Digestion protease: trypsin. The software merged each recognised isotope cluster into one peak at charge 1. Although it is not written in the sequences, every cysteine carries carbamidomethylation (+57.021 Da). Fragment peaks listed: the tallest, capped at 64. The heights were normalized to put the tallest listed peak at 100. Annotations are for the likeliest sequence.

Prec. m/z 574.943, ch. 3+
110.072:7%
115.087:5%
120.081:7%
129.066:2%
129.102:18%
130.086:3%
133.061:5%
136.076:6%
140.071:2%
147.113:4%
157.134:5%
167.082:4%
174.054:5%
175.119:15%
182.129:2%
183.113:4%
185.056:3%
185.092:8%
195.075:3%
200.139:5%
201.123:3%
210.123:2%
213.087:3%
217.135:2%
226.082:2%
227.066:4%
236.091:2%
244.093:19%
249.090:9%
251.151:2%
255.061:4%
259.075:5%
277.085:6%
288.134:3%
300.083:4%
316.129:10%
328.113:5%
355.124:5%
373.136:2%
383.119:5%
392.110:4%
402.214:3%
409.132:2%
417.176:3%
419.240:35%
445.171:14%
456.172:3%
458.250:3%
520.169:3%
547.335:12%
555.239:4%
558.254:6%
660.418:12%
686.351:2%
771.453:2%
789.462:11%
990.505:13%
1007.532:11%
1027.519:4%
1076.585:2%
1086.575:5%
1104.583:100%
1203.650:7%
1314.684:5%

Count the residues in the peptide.
Number of residues: 13.

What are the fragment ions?
175.119 y1 +R, 419.240 y3 +PF, 210.123 y3(2+), 547.335 y4 +K, 660.418 y5 +L, 789.462 y6 +E, 1007.532 y7 +W[Dioxidation], 1104.583 y8 +P, 1203.650 y9 +V, 277.085 b2 +M[Oxidation]E, 392.110 b3 +D, 520.169 b4 +Q, 402.214 y3-17, 771.453 y6-18, 990.505 y7-17, 1086.575 y8-18, 1314.684 y10-17, 213.087 b2-64, 259.075 b2-18, 328.113 b3-64, 456.172 b4-64, 555.239 b5-64, 249.090 a2, 244.093 int DQ, 288.134 int PW[Dioxidation]-28, 316.129 int PW[Dioxidation], 355.124 int EDQ-18, 373.136 int EDQ, 445.171 int PW[Dioxidation]E, 558.254 int PW[Dioxidation]EL, 686.351 int PW[Dioxidation]ELK, 120.081 imm F

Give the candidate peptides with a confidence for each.
M[Oxidation]EDQVPW[Dioxidation]ELKPFR (90%)